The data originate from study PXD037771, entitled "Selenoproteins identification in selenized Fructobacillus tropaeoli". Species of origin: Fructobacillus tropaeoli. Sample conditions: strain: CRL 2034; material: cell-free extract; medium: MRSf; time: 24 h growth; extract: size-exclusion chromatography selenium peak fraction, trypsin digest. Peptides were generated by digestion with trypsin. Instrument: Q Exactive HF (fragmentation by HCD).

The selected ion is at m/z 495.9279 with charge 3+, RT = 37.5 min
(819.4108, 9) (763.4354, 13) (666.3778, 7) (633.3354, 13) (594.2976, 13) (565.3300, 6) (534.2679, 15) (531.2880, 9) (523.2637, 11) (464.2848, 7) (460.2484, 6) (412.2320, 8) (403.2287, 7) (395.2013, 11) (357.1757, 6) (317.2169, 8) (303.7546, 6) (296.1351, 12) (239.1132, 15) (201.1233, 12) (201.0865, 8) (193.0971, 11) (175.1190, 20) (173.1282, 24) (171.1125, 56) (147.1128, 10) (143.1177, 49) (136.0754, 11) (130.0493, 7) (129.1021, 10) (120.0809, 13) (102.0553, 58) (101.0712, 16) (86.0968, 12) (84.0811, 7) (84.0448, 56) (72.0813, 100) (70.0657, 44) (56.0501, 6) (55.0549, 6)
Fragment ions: y(1) = 147.1128 | y(3) = 317.2169 | y(4) = 464.2848 | y(5) = 565.3300 | y(6) = 666.3778 | y(7) = 763.4354 | b(2) = 239.1132 | b(3) = 296.1351 | b(4) = 395.2013 | b(5) = 523.2637 | b(6) = 594.2976 | y(1)-H2O = 129.1021 | imm. P = 70.0657 | imm. V = 72.0813 | imm. E-H2O = 84.0448 | imm. K-NH3 = 84.0811 | imm. L/I = 86.0968 | imm. Q = 101.0712 | imm. E = 102.0553 | imm. F = 120.0809
Candidate sequences:
1) THGVQAEPTTFGLK (confident)
PTMs: none; Formula: C66H104N18O21; Theoretical neutral mass: 1484.7623 Da; Mass error: -0.3 ppm; Explained intensity: 60%; Backbone bonds with an ion: 11 of 13; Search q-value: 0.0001